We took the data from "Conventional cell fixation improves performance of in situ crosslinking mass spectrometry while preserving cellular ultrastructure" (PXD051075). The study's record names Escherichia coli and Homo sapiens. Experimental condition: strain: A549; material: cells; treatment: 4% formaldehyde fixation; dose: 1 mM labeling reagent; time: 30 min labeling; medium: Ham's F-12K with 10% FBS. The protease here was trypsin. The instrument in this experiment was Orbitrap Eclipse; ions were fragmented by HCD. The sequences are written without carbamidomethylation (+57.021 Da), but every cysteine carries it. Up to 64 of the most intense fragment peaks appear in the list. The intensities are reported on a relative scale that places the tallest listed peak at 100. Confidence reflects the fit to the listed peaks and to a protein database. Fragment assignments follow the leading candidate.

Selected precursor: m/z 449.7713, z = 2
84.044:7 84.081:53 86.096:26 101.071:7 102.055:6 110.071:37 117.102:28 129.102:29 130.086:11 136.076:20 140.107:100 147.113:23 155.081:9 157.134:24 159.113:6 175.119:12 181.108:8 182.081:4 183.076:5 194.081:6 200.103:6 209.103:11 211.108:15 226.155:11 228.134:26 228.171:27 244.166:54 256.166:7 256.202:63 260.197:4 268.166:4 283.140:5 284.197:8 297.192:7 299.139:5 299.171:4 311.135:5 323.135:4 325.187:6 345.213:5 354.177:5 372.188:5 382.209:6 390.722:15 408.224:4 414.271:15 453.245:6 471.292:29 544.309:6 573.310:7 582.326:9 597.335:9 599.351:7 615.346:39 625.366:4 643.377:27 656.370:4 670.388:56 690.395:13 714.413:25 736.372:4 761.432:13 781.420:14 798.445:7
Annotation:
147.113  y1 +K
244.166  y2 +P
643.377  y6
714.413  y7 +A
256.166  b2 +K[+56.0262]A
129.102  y1-18
130.086  y1-17
226.155  y2-18
625.366  y6-18
453.245  b5-18
157.134  a1
228.171  a2
84.081  immonium K-17
Likeliest peptide: K[+56.0262]AGGTK[+56.0262]PK, probability 90%
Modified residues: propionylation on K1 and propionylation on K6 | Explained intensity: 29% | Bonds covered: 4 of 7 | From protein: Histone H1.2 (H1-2, P16403) | Protein positions: 122-129 | Taxon: Homo sapiens | Precursor neutral mass: 897.528 Da